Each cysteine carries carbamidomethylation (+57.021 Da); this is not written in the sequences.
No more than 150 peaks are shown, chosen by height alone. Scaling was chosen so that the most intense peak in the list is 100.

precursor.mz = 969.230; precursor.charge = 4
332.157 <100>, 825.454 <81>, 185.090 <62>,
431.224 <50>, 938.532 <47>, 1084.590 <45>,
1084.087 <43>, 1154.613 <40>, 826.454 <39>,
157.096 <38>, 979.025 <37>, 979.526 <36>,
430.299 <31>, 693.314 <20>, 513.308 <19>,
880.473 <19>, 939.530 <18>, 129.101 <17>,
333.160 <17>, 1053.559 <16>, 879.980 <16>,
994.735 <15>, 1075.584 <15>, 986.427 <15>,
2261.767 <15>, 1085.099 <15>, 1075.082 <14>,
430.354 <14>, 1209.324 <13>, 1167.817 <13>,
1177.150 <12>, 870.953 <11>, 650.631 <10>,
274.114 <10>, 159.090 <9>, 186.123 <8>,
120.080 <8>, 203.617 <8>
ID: (ac)-SGFVFDYEYDWAGKPLPTPIGTVHTDLPSQPQLR
Est. probability: 90%
Calculated monoisotopic mass: 3872.9050 Da
Share of listed intensity explained: 67%
Protein: Casein kinase I isoform gamma-2 (CSNK1G2, P78368)
Protein positions: 319-352
Species: Homo sapiens
Precursor neutral mass: 3872.891 Da
Order taken from the database: S1-K14, P15-L16, P17-T18, P19-V23, P28-Q30, P31-R34
Fragment assignments:
825.454 → y(7)
185.090 → internal-PS
431.224 → y(11) 3+
938.532 → y(8)
1084.590 → y(20) 2+ M+1
1084.087 → y(20) 2+
1154.613 → y(10)
826.454 → y(7) M+1
157.096 → internal-PS-CO
979.025 → y(18) 2+
979.526 → y(18) 2+ M+1
513.308 → y(4)
939.530 → y(8) M+1
1053.559 → y(9)
879.980 → y(16) 2+
1075.584 → y(20)-H2O 2+ M+1
1085.099 → y(20) 2+ M+2
1075.082 → y(20)-H2O 2+
870.953 → y(16)-H2O 2+
159.090 → imm(W)
186.123 → internal-GK
120.080 → imm(F)

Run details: Source species: Homo sapiens. Proteins were digested with trypsin. Fragmentation mode: HCD.